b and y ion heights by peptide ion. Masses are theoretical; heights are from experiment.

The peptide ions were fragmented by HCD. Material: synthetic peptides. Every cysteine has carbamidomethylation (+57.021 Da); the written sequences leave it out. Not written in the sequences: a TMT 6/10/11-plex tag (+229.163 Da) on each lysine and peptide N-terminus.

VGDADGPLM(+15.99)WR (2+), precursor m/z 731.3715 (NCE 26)
    mz 175.1190 intens 60 y_1+
    mz 329.2386 intens 120 b_1+
    mz 361.1983 intens 20 y_2+
    mz 386.2601 intens 20 b_2+
    mz 501.2870 intens 430 b_3+
    mz 572.3242 intens 20 b_4+
    mz 687.3511 intens 999 b_5+
    mz 744.3726 intens 60 b_6+
    mz 775.3920 intens 709 y_6+
    mz 890.4189 intens 10 y_7+
    mz 954.5094 intens 70 b_8+
    mz 961.4560 intens 240 y_8+
    mz 1076.4829 intens 10 y_9+
    mz 1101.5448 intens 70 b_9+
    mz 1133.5044 intens 80 y_10+

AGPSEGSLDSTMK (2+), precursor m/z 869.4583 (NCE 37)
    mz 301.2073 intens 659 b_1+
    mz 358.2288 intens 500 b_2+
    mz 376.2757 intens 639 y_1+
    mz 455.2816 intens 40 b_3+
    mz 507.3162 intens 330 y_2+
    mz 542.3136 intens 180 b_4+
    mz 608.3639 intens 180 y_3+
    mz 671.3562 intens 370 b_5+
    mz 690.8475 intens 20 y_11++
    mz 695.3959 intens 999 y_4+
    mz 719.3583 intens 30 y_12++
    mz 728.3776 intens 140 b_6+
    mz 810.4229 intens 310 y_5+
    mz 815.4097 intens 220 b_7+
    mz 923.5070 intens 150 y_6+
    mz 928.4937 intens 110 b_8+
    mz 1010.5389 intens 110 y_7+
    mz 1043.5206 intens 679 b_9+
    mz 1067.5604 intens 350 y_8+
    mz 1130.5527 intens 110 b_10+
    mz 1196.6030 intens 80 y_9+
    mz 1231.6003 intens 120 b_11+
    mz 1283.6350 intens 60 y_10+
    mz 1362.6409 intens 110 b_12+
    mz 1380.6879 intens 200 y_11+
    mz 1437.7092 intens 250 y_12+

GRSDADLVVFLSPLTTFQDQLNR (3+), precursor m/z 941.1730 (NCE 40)
    mz 175.1190 intens 100 y_1+
    mz 287.1917 intens 30 b_1+
    mz 289.1619 intens 30 y_2+
    mz 323.1795 intens 140 b_4++
    mz 358.6981 intens 10 b_5++
    mz 402.2459 intens 30 y_3+
    mz 416.2115 intens 999 b_6++
    mz 443.2928 intens 20 b_2+
    mz 472.7536 intens 460 b_7++
    mz 522.2878 intens 699 b_8++
    mz 530.3045 intens 310 y_4+
    mz 571.8220 intens 440 b_9++
    mz 645.3517 intens 250 b_4+
    mz 701.8983 intens 20 b_11++
    mz 716.3889 intens 10 b_5+
    mz 745.4142 intens 10 b_12++
    mz 773.3900 intens 60 y_6+
    mz 831.4158 intens 350 b_6+
    mz 920.4584 intens 80 y_7+
    mz 944.4999 intens 190 b_7+
    mz 1021.5061 intens 90 y_8+
    mz 1043.5682 intens 220 b_8+
    mz 1122.5538 intens 120 y_9+
    mz 1142.6367 intens 110 b_9+
    mz 1235.6378 intens 50 y_10+
    mz 1289.7051 intens 50 b_10+
    mz 1332.6907 intens 180 y_11+
    mz 1419.7227 intens 80 y_12+
    mz 1489.8212 intens 10 b_12+
    mz 1532.8068 intens 30 y_13+

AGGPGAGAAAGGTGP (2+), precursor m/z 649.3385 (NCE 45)
    mz 116.0706 intens 789 y_1+
    mz 173.0921 intens 869 y_2+
    mz 274.1397 intens 40 y_3+
    mz 301.2073 intens 170 b_1+
    mz 358.2288 intens 160 b_2+
    mz 415.2502 intens 360 b_3+
    mz 512.3030 intens 30 b_4+
    mz 569.3245 intens 569 b_5+
    mz 640.3616 intens 280 b_6+
    mz 697.3831 intens 999 b_7+
    mz 768.4202 intens 609 b_8+
    mz 839.4573 intens 280 b_9+
    mz 910.4944 intens 80 b_10+
    mz 967.5159 intens 50 b_11+
    mz 1024.5374 intens 40 b_12+

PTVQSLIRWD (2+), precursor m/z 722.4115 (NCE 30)
    mz 320.1241 intens 60 y_2+
    mz 428.2707 intens 90 b_2+
    mz 476.2252 intens 60 y_3+
    mz 527.3391 intens 110 b_3+
    mz 562.8531 intens 999 b_8++
    mz 655.8928 intens 509 b_9++
    mz 702.3933 intens 50 y_5+
    mz 742.4297 intens 160 b_5+
    mz 789.4254 intens 80 y_6+
    mz 855.5137 intens 210 b_6+
    mz 917.4839 intens 120 y_7+
    mz 968.5978 intens 150 b_7+
    mz 1016.5524 intens 70 y_8+
    mz 1117.6000 intens 70 y_9+